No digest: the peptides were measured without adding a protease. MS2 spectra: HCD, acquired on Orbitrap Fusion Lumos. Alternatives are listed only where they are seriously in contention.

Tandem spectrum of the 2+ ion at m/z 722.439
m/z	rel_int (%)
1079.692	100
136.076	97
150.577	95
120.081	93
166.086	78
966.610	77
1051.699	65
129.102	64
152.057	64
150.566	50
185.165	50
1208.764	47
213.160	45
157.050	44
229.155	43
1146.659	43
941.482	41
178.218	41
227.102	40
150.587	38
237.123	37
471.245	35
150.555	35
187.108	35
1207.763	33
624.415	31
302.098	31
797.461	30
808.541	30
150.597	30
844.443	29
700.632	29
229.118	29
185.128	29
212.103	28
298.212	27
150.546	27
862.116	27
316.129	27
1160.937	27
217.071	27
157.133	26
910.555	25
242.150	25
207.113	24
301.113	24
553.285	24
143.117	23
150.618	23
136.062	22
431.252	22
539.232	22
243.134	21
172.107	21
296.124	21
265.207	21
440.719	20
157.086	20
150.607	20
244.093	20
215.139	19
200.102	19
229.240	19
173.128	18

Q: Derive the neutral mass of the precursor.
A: By the relation M = (m/z − 1.00728) × 2, M is 1442.863 Da.

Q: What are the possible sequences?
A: ALILGRAITGIQAF (prob. 99%)

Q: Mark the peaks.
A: 120.081 Imm-F; 157.133 a2; 166.086 y1; 185.128 b2; 237.123 y2; 298.212 b3; 624.415 b6; 808.541 b8; 966.610 b10; 1051.699 a11; 1079.692 b11; 1146.659 y11

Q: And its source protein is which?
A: Glutaryl-CoA dehydrogenase, mitochondrial (GCDH, Q92947), residues 421 to 434.

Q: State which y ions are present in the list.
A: y1, y2 and y11.